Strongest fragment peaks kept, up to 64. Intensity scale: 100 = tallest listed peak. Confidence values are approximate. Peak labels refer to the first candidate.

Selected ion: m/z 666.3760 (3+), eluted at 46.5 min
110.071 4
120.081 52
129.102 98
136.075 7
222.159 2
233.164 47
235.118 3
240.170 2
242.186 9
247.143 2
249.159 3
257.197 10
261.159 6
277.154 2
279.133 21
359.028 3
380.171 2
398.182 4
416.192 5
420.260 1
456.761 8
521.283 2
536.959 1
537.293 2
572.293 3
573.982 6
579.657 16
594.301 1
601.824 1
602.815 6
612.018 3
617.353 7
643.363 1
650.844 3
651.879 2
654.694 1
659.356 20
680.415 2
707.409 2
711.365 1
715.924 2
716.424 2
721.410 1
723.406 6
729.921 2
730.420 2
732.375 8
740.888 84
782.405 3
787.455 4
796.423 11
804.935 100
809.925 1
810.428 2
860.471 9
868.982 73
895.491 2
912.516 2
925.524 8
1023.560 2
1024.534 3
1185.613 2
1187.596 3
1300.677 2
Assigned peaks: {"279.133": "y2", "416.192": "y3", "572.293": "y4", "912.516": "y7", "456.761": "y7^2", "521.283": "y8^2", "602.815": "y9^2", "659.356": "y10^2", "740.888": "y11^2", "804.935": "y12^2", "536.959": "y12^3", "868.982": "y13^2", "579.657": "y13^3", "925.524": "y14^2", "617.353": "y14^3", "261.159": "b2", "680.415": "b5", "398.182": "y3-H2O", "711.365": "y5-NH3", "782.405": "y6-NH3", "895.491": "y7-NH3", "1024.534": "y8-NH3", "1187.596": "y9-NH3", "594.301": "y9-NH3^2", "1300.677": "y10-NH3", "650.844": "y10-NH3^2", "732.375": "y11-NH3^2", "796.423": "y12-NH3^2", "860.471": "y13-NH3^2", "233.164": "a2", "235.118": "int HP", "242.186": "int LK", "249.159": "int YL-CO", "257.197": "int KK", "277.154": "int YL", "420.260": "int KKY", "110.071": "imm H", "120.081": "imm F", "136.075": "imm Y", "537.293": "y12^3 isotope"}
Top hit: FLKKYLYEIARRHPY
Probability: 0.99
Mods: none
Precursor error: +0.7 ppm
Cleavages seen: 11 of 14
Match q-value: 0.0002
Protein match: Albumin (ALB, P02768)
Neutral mass: 1996.106 Da

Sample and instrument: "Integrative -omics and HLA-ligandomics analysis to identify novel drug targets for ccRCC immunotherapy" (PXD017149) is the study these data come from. Source organism: Homo sapiens. The peptides were measured without protease digestion. Instrument = LTQ Orbitrap; fragmentation = HCD.